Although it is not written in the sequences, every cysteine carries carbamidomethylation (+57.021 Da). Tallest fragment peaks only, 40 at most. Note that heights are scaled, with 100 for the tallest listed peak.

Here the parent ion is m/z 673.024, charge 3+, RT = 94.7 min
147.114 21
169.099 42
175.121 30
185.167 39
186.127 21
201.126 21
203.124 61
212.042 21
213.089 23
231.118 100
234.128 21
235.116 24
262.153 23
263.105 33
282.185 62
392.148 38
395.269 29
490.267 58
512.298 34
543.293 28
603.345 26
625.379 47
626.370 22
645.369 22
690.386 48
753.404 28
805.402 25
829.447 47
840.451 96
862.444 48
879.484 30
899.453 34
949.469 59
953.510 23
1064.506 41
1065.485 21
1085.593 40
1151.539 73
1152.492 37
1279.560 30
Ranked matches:
1. MVIPALIQSDSGDSIEVSR: confident
Matched intensity: 56%
Protein match: HEAT repeat-containing protein 1 (HEATR1, Q9H583)
Residues: 1352-1370
Protein's organism: Homo sapiens
Measured neutral mass: 2016.050 Da
Labelled peaks: 175.121: y1 +R, 262.153: y2 +S, 490.267: y4 +EV, 603.345: y5 +I, 690.386: y6 +S, 805.402: y7 +D, 862.444: y8 +G, 949.469: y9 +S, 1064.506: y10 +D, 1151.539: y11 +S, 1279.560: y12 +Q, 231.118: b2 +MV, 512.298: b5 +IPA, 625.379: b6 +L, 203.124: a2, 169.099: PA internal, 201.126: SI internal, 282.185: IPA internal, 395.269: IPAL internal

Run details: Sample origin: Homo sapiens. Conditions of this sample: strain: HK-2; material: cells. Proteolytic enzyme: trypsin. The mass spectrometer used was Q Exactive, with HCD as the fragmentation method.